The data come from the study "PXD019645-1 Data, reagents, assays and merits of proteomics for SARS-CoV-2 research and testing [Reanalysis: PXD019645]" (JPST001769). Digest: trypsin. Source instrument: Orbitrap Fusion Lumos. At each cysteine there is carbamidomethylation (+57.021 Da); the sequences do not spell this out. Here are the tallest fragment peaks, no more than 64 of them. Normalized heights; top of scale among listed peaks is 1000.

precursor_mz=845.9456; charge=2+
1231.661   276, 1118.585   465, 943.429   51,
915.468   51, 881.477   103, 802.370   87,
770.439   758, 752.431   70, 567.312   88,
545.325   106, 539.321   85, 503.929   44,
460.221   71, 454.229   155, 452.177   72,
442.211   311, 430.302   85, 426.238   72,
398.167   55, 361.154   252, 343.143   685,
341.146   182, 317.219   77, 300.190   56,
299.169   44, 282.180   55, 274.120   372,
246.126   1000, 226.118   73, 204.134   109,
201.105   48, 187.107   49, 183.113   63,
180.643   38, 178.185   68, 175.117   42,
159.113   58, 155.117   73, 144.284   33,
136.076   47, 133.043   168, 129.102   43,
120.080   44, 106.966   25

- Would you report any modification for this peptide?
  The answer is no.

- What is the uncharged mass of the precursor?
  Neutral mass = 2 × (m/z − 1.00728) = 1689.877 Da.

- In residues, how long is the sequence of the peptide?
  A total of 15 residues.

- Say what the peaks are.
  {"204.134": "y2+ +GK", "317.219": "y3+ +L", "430.302": "y4+ +L", "545.325": "y5+ +D", "770.439": "y7+ +PQ", "1118.585": "y10+ +GYQ", "1231.661": "y11+ +I", "274.120": "b2+ +CI", "361.154": "b3+ +S", "460.221": "b4+ +V", "129.102": "y1-H2O+", "187.107": "y2-NH3+", "300.190": "y3-NH3+", "752.431": "y7-H2O+", "881.477": "y8-NH3+", "343.143": "b3-H2O+", "442.211": "b4-H2O+", "133.043": "a1+", "246.126": "a2+", "226.118": "internal-QP", "341.146": "internal-PQD", "454.229": "internal-PQDL", "567.312": "internal-PQDLL", "136.076": "imm. Y"}

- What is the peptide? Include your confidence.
  1. CISVIGYQPQDLLGK	99%

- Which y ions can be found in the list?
  y2, y3, y4, y5, y7, y10 and y11.